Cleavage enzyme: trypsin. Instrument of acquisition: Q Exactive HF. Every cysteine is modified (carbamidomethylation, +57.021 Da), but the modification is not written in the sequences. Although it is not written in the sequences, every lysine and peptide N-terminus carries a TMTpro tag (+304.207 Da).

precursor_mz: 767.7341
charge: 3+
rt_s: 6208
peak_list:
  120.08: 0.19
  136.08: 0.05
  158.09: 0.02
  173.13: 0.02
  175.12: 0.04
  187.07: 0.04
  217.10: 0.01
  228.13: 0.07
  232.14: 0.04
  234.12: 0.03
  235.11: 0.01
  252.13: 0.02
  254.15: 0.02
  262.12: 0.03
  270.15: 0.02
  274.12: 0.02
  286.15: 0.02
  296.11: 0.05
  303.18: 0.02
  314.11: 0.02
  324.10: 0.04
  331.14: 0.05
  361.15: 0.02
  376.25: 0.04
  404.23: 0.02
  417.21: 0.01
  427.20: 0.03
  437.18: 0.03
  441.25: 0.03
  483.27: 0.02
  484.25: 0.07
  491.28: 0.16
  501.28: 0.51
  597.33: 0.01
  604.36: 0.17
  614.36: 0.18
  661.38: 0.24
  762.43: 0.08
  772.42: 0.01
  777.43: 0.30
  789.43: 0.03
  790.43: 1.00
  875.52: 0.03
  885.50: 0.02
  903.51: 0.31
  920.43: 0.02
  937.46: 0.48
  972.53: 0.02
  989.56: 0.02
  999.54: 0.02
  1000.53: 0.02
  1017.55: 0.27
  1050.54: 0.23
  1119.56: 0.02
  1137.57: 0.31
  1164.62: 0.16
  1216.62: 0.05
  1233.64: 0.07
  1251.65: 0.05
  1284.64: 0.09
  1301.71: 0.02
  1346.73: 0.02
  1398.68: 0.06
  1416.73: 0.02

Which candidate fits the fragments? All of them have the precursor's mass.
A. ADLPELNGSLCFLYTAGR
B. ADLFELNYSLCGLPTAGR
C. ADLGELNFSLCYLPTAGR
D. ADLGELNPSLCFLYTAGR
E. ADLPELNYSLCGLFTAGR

Best fit: C

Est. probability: 99%
Matched peaks: {"y1": 175.12, "y2": 232.14, "y3": 303.18, "y4": 404.23, "y5": 501.28, "y6": 614.36, "y7": 777.43, "y8": 937.46, "y9": 1050.54, "y10": 1137.57, "y11": 1284.64, "y12": 1398.68, "b1": 376.25, "b2": 491.28, "b3": 604.36, "b4": 661.38, "b5": 790.43, "b6": 903.51, "b7": 1017.55, "b8": 1164.62, "b9": 1251.65, "y1-NH3": 158.09, "y3-NH3": 286.15, "y5-H2O": 483.27, "y5-NH3": 484.25, "y6-NH3": 597.33, "y8-NH3": 920.43, "y10-H2O": 1119.56, "b5-H2O": 772.42, "b6-H2O": 885.50, "b7-H2O": 999.54, "b7-NH3": 1000.53, "b9-H2O": 1233.64, "b10-H2O": 1346.73, "a5": 762.43, "a6": 875.52, "a7": 989.56, "int GE": 187.07, "int FS-H2O": 217.10, "int LN": 228.13, "int NF-CO": 234.12, "int FS": 235.11, "int PTA-H2O": 252.13, "int NF": 262.12, "int PTA": 270.15, "int LC": 274.12, "int CY-CO": 296.11, "int CY": 324.10, "int SLC": 361.15, "int LCY": 437.18, "imm. F": 120.08, "imm. Y": 136.08}